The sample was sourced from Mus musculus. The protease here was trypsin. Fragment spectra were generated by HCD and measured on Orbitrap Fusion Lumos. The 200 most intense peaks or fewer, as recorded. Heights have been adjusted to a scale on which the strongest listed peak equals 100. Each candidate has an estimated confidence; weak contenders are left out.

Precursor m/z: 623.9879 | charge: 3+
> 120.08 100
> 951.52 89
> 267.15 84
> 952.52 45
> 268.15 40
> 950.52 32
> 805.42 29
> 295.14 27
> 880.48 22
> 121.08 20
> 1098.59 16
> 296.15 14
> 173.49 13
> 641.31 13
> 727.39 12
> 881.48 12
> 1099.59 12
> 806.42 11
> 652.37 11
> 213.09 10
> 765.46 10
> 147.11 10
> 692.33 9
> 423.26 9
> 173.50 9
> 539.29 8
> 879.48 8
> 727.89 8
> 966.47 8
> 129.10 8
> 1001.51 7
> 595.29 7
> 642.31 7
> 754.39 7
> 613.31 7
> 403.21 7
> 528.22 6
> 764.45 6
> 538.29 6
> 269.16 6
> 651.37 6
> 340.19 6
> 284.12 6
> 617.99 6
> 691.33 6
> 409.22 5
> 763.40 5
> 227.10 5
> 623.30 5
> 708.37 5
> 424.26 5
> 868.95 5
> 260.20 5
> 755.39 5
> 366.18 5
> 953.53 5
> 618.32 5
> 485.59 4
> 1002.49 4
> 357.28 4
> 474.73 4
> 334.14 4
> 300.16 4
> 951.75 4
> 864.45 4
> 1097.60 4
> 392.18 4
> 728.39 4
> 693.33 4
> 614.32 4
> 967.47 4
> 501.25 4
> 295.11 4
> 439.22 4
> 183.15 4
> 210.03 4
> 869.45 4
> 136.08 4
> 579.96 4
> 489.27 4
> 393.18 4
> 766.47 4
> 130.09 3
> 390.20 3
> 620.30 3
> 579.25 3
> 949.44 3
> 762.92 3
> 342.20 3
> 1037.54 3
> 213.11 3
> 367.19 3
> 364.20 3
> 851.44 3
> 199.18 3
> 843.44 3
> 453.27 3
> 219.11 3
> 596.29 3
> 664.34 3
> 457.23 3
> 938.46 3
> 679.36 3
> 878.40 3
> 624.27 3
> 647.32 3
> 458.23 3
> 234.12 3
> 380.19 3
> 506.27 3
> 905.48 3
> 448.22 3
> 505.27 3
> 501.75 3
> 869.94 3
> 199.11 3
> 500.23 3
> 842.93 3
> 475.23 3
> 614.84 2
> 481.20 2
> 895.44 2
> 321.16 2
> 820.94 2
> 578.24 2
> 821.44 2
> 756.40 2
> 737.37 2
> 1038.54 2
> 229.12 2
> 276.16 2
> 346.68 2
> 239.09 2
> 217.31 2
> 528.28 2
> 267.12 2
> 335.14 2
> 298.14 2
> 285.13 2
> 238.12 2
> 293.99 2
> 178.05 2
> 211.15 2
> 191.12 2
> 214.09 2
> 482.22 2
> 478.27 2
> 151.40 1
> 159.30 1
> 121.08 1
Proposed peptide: QGFGELLQAVPLADSFR with a sodium ion in place of a proton (+21.982 Da); the site is not settled [35%] or something else [65%]
Precursor neutral mass: 1868.942 Da
Annotation: 120.08 [imm(F)], 805.42 [y7], 121.08 [imm(F) 13C], 806.42 [y7 13C], 966.47 [b9], 595.29 [y5], 403.21 [y7^2+], 617.99 [parent-18^3+], 409.22 [y3], 708.37 [y6], 618.32 [parent-18^3+ 13C], 300.16 [int LAD], 967.47 [b9 13C], 949.44 [b9-17], 843.44 [y15^2+ 13C], 596.29 [y5 13C], 878.40 [b8-17], 842.93 [y15^2+], 895.44 [b8], 298.14 [y5^2+]